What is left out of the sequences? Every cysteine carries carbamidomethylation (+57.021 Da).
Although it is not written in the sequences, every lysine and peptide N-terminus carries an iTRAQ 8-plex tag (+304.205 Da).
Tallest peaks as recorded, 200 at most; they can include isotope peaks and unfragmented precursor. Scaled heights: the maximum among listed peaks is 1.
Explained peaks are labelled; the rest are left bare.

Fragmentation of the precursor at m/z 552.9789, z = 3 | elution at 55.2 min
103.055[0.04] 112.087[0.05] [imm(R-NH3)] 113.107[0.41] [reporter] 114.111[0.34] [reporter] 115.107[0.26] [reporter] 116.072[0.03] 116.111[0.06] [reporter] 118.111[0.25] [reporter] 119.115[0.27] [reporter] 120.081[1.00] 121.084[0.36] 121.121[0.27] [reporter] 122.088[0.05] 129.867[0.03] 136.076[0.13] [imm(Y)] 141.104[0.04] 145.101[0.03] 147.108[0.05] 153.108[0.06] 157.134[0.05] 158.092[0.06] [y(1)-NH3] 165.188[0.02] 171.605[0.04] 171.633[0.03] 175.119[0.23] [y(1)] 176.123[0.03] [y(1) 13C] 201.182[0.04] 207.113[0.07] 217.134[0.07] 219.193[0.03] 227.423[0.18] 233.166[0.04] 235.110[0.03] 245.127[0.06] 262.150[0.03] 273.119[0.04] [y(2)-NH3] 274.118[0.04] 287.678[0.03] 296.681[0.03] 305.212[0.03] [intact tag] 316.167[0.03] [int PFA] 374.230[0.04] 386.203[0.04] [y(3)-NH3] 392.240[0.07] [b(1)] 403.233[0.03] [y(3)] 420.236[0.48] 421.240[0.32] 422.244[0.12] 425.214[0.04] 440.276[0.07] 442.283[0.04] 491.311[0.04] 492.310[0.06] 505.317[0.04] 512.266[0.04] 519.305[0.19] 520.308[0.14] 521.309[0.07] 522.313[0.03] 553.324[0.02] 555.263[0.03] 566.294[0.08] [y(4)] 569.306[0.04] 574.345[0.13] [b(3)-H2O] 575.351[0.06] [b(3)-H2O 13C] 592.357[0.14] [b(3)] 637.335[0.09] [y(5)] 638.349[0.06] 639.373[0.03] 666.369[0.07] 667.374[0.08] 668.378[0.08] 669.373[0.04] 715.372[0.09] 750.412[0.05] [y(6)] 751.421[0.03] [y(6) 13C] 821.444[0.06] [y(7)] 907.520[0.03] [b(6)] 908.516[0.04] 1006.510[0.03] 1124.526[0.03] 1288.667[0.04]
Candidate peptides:
1. SLSPFAIAYLDR	firm, 99%
PTMs: only the fixed ones | Theoretical neutral mass: 1655.9190 Da | Precursor error: -2.5 ppm | Bond coverage: 8 of 11 | Measured neutral mass: 1655.915 Da | Order not shown by the fragments: L2-S3, P4-F5, L10-D11

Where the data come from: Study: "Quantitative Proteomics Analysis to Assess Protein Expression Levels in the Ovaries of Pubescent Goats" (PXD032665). The origin of the sample is Capra hircus. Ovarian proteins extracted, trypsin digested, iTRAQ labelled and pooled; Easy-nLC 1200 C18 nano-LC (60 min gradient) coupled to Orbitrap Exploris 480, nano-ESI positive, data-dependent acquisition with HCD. The sample: strain: Anhui white goat; material: ovary; itraq mix: prepubertal and pubertal ovaries. enzyme=trypsin.